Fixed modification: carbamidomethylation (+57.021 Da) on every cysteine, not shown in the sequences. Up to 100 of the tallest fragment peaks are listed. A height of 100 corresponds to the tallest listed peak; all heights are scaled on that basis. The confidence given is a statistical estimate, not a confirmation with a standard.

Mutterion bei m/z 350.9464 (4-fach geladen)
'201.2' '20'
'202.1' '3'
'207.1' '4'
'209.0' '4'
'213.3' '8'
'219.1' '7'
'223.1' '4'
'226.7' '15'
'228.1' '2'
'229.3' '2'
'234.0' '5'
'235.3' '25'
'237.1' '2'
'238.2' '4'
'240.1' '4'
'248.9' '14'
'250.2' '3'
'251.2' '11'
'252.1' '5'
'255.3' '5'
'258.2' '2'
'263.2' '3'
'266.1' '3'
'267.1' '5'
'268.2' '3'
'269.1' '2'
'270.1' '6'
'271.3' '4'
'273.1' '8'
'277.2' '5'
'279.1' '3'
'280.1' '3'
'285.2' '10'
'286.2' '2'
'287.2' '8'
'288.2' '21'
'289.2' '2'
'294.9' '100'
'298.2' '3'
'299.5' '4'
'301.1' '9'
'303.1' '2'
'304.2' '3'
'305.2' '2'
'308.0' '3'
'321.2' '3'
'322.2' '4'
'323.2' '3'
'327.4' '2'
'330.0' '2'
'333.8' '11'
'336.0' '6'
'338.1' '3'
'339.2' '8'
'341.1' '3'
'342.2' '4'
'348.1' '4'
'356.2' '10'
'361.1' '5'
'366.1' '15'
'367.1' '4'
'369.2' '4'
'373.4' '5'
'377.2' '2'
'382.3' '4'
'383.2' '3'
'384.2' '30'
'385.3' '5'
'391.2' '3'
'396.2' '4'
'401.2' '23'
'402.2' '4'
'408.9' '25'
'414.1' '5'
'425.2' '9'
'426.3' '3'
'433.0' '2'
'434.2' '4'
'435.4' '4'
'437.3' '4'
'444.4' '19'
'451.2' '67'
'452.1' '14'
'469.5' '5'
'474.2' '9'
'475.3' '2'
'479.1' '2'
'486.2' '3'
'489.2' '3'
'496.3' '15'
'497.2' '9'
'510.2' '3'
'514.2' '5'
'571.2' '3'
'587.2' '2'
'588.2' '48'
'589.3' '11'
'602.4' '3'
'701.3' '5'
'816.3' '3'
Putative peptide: KASNLADIHYIR
Assignment confidence: confident, 99%
Not ruled out: none close
Modified residues: none | Chemical formula: C62H101N19O18 | Monoisotopic mass: 1399.7572 Da | Mass error: -0.5 ppm | Share of listed intensity explained: 52% | Backbone bonds with an ion: 9 of 11 | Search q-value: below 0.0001 | Protein match: UTP--glucose-1-phosphate uridylyltransferase (gtaB, Q05852) | Organism: Bacillus subtilis | Neutral mass: 1399.756 Da | Order not fixed by the main ion series: A2-S3, I11-R12
Peak assignments: y2 (288.2); y3 (451.2); y4 (588.2); y4 2+ (294.9); y5 (701.3); y6 2+ (408.9); y7 2+ (444.4); y11 3+ (425.2); b3 (287.2); b4 (401.2); b4 2+ (201.2); b5 (514.2); b4-NH3 (384.2); b5-H2O (496.3); b4-NH3 M+1 (385.3); b4 M+1 (402.2); y3 M+1 (452.1); y4 M+1 (589.3)

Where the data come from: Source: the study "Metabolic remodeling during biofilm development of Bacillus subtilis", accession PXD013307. Sample: Bacillus subtilis subsp. subtilis NCIB 3610 = ATCC 6051 = DSM 10. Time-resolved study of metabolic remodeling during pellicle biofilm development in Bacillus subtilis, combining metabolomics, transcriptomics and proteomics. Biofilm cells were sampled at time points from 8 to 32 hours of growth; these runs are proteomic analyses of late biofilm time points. Sample details: strain: NCIB 3610; material: pellicle biofilm cells; time: 32 h. The peptides come from proteins digested with trypsin. Spectra were acquired by HCD fragmentation. Fragment m/z values are accurate only to about 0.5.